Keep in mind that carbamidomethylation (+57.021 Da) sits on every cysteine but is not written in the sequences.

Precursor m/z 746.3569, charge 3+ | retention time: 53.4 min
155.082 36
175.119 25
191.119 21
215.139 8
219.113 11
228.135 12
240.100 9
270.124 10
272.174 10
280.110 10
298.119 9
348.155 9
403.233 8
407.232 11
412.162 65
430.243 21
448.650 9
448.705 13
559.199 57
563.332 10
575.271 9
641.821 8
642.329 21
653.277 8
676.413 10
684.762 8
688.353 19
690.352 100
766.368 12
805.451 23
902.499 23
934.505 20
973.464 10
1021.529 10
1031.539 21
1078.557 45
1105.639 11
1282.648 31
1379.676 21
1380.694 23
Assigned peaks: 690.352 y12^2 | 412.162 b3 | 559.199 b4 | 1078.557 y9 | 155.082 internal PG | 1282.648 y11 | 805.451 y6 | 934.505 y7 | 407.232 y3 | 563.332 y4 | 270.124 a2 | 676.413 y5 | 1021.529 y8 | 280.110 b2-18 | 298.119 b2 | 403.233 y6^2 | 641.821 y11^2
Candidates, best first: {"(-17.03)-QWNM(+15.99)WIPGFGSEEIRPYK": "99%"}
Modified residues: cyclisation to pyroglutamate on the N-terminus and oxidation on M4
Elemental formula: C105H145N25O28S
Calculated mass: 2236.0412 Da
Precursor error: +3.4 ppm
Bonds covered: 12 of 17
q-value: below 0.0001
Protein match: Transcription initiation factor TFIID subunit 12 (TAF12, Q16514)
Protein positions: 123-140
Observed mass: 2236.049 Da

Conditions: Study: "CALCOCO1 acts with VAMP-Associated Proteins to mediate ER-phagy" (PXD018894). Sample source (organism): Homo sapiens. Conditions of this sample: strain: Flp-In T-REx HEK293; material: cell lysate; genotype: stable expression of EGFP-CALCOCO1; treatment: bait: EGFP-CALCOCO1; extract: GFP immunoprecipitate. Protease for the digest: trypsin. Tandem mass spectra were obtained on Q Exactive by means of HCD fragmentation.